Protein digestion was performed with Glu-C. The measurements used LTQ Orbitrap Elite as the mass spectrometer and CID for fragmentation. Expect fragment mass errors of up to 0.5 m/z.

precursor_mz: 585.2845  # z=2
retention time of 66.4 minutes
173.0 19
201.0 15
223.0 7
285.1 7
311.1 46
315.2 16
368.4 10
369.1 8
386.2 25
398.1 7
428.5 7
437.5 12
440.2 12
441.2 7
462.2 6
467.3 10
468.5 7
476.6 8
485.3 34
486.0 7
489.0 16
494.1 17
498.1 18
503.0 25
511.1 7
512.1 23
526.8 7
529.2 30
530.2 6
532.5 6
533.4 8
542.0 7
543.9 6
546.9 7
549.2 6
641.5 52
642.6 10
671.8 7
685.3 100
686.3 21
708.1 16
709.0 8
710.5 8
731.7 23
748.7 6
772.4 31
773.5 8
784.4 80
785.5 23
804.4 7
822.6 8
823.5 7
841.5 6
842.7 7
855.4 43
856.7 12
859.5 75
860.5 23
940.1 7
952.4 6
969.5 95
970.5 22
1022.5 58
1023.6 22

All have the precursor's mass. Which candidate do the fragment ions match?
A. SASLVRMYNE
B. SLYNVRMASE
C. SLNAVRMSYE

C
Matched b and y ion counts: 3 for A, 8 for B and 18 for C.

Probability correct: 99%
Annotation: 685.3 = y5; 969.5 = y8; 784.4 = y6; 859.5 = b8; 1022.5 = b9; 641.5 = b6; 311.1 = y2; 855.4 = y7; 485.3 = b5; 772.4 = b7; 529.2 = y4; 386.2 = b4; 860.5 = b8 M+1; 785.5 = y6 M+1; 970.5 = y8 M+1; 1023.6 = b9 M+1; 686.3 = y5 M+1; 315.2 = b3; 201.0 = b2; 467.3 = b5-H2O; 642.6 = b6 M+1; 773.5 = b7 M+1; 398.1 = y3; 542.0 = y9²⁺; 952.4 = y8-NH3; 530.2 = y4 M+1; 841.5 = b8-H2O